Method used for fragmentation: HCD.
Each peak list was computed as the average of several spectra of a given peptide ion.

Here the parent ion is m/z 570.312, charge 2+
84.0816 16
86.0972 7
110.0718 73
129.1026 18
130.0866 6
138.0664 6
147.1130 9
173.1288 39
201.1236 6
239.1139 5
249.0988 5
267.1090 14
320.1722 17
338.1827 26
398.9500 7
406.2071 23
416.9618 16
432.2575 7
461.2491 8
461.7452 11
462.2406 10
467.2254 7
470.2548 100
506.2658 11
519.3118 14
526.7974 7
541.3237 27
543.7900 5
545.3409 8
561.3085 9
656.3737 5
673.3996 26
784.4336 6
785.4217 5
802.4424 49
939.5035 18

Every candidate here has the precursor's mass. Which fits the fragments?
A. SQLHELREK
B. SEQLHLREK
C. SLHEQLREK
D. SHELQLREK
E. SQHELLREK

C fits best.

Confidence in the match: near certain
Explained peaks:
| m/z | ion |
|---|---|
| 147.1130 | y1 |
| 432.2575 | y3 |
| 545.3409 | y4 |
| 673.3996 | y5 |
| 802.4424 | y6 |
| 939.5035 | y7 |
| 470.2548 | y7 2+ |
| 526.7974 | y8 2+ |
| 201.1236 | b2 |
| 338.1827 | b3 |
| 467.2254 | b4 |
| 129.1026 | y1-H2O |
| 130.0866 | y1-NH3 |
| 656.3737 | y5-NH3 |
| 784.4336 | y6-H2O |
| 785.4217 | y6-NH3 |
| 461.2491 | y7-H2O 2+ |
| 461.7452 | y7-NH3 2+ |
| 320.1722 | b3-H2O |
| 173.1288 | a2 |
| 561.3085 | p-H2O 2+ |
| 239.1139 | int. HE-CO |
| 249.0988 | int. HE-H2O |
| 267.1090 | int. HE |
| 84.0816 | imm(K-NH3) |
| 86.0972 | imm(L/I) |
| 110.0718 | imm(H) |
| 462.2406 | y7-NH3 2+ isotope |